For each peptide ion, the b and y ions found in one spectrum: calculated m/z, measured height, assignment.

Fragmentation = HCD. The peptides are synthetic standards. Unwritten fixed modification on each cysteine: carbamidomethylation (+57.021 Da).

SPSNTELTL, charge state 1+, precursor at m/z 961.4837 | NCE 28
874.452: 787 "y8"
830.389: 3813 "b8"
729.341: 9004 "b7"
616.257: 10000 "b6"
487.215: 4719 "b5"
386.167: 3494 "b4"
346.234: 253 "y3"
272.124: 467 "b3"
233.150: 455 "y2"
185.092: 1591 "b2"

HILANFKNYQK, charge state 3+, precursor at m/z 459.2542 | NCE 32
1125.605: 201 "y9"
1012.521: 1287 "y8"
941.484: 866 "y7"
938.521: 141 "b8"
827.441: 1255 "y6"
824.478: 903 "b7"
696.383: 3760 "b6"
680.373: 3579 "y5"
619.848: 849 "y10²⁺"
615.325: 173 "b10²⁺"
563.306: 2881 "y9²⁺"
552.278: 6235 "y4"
551.296: 1605 "b9²⁺"
549.314: 5010 "b5"
506.764: 1655 "y8²⁺"
471.246: 910 "y7²⁺"
469.764: 2015 "b8²⁺"
438.235: 1844 "y3"
435.271: 4456 "b4"
414.224: 997 "y6²⁺"
412.742: 505 "b7²⁺"
364.234: 4146 "b3"
340.690: 786 "y5²⁺"
275.171: 1429 "y2"
251.150: 10000 "b2"
147.113: 4512 "y1"

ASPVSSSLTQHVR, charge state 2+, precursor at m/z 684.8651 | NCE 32
1210.654: 831 "y11"
1113.601: 1681 "y10"
1014.533: 10000 "y9"
927.501: 3389 "y8"
840.469: 2384 "y7"
753.437: 1555 "y6"
649.347: 672 "y12²⁺"
640.353: 2205 "y5"
605.831: 6631 "y11²⁺"
557.304: 641 "y10²⁺"
539.305: 912 "y4"
507.770: 1522 "y9²⁺"
442.230: 318 "b5"
411.246: 850 "y3"
355.198: 769 "b4"
274.187: 648 "y2"
256.129: 652 "b3"
175.119: 987 "y1"
159.076: 518 "b2"

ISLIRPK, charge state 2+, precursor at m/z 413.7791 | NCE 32
713.467: 10000 "y6"
626.435: 5552 "y5"
513.351: 3125 "y4"
400.267: 1136 "y3"
244.166: 1644 "y2"
201.123: 3420 "b2"
147.113: 3611 "y1"

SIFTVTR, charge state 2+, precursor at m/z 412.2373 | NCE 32
736.435: 30 "y6"
623.351: 10000 "y5"
476.283: 3364 "y4"
449.239: 113 "b4"
375.235: 1530 "y3"
348.192: 91 "b3"
312.179: 30 "y5²⁺"
276.167: 492 "y2"
201.123: 1636 "b2"
175.119: 1072 "y1"

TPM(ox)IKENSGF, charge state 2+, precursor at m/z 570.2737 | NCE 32
1038.492: 341 "y9"
974.461: 777 "b9"
941.440: 2590 "y8"
917.440: 510 "b8"
830.408: 490 "b7"
794.404: 2803 "y7"
716.365: 344 "b6"
681.320: 2690 "y6"
587.322: 259 "b5"
553.225: 186 "y5"
519.750: 10000 "y9²⁺"
459.227: 1581 "b4"
459.223: 1581 "b8²⁺"
424.183: 237 "y4"
346.143: 663 "b3"
310.140: 728 "y3"
223.108: 3208 "y2"
199.108: 1555 "b2"
166.086: 5508 "y1"

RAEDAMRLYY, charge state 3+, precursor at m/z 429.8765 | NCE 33
745.370: 1733 "y5"
674.293: 2469 "b6"
614.330: 1271 "y4"
553.774: 2104 "b9²⁺"
543.252: 1287 "b5"
472.215: 4197 "b4"
415.701: 10000 "b7²⁺"
357.188: 545 "b3"
182.081: 5259 "y1"